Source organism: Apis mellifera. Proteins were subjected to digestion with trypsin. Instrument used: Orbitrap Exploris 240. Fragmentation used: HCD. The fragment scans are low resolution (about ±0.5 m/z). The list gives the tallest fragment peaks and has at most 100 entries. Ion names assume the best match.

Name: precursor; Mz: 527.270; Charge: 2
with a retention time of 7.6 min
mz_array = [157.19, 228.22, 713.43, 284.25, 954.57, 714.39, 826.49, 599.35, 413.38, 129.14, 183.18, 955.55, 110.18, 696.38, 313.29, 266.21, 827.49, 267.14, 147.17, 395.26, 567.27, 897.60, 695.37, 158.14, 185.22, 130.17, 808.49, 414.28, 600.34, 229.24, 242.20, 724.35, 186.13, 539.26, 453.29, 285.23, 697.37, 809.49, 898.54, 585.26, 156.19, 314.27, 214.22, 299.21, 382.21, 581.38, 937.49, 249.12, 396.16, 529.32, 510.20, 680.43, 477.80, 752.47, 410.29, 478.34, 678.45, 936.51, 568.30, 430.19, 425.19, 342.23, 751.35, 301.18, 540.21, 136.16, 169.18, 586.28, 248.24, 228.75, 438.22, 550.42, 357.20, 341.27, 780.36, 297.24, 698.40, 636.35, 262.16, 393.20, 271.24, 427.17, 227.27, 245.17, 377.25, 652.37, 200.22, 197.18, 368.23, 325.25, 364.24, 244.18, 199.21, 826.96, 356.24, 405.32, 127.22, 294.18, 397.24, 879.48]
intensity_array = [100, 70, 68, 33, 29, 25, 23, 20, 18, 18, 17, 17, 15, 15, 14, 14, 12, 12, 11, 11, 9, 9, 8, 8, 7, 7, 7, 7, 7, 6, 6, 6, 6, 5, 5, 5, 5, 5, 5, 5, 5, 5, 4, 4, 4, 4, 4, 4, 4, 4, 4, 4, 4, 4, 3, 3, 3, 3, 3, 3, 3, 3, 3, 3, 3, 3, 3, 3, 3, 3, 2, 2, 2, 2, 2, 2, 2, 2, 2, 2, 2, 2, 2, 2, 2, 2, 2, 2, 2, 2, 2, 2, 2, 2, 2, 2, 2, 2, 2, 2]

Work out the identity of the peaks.
147.17: y1 | 284.25: y2 | 413.38: y3 | 599.35: y5 | 713.43: y6 | 826.49: y7 | 897.60: y8 | 954.57: y9 | 157.19: b2 | 228.22: b3 | 341.27: b4 | 266.21: y2-H2O | 395.26: y3-H2O | 581.38: y5-H2O | 695.37: y6-H2O | 696.38: y6-NH3 | 808.49: y7-H2O | 936.51: y9-H2O | 937.49: y9-NH3 | 752.47: b8-H2O | 200.22: a3 | 313.29: a4 | 129.14: a2 or y1-H2O | 110.18: imm H | 396.16: y3-H2O+i | 414.28: y3+i | 600.34: y5+i | 697.37: y6-NH3+i | 714.39: y6+i | 898.54: y8+i | 955.55: y9+i

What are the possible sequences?
VGAINADEHK
How sure: confident, 99%
Alternatives: none

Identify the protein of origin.
protein disulfide-isomerase (412526, A0A7M7R900), residues 74 to 83.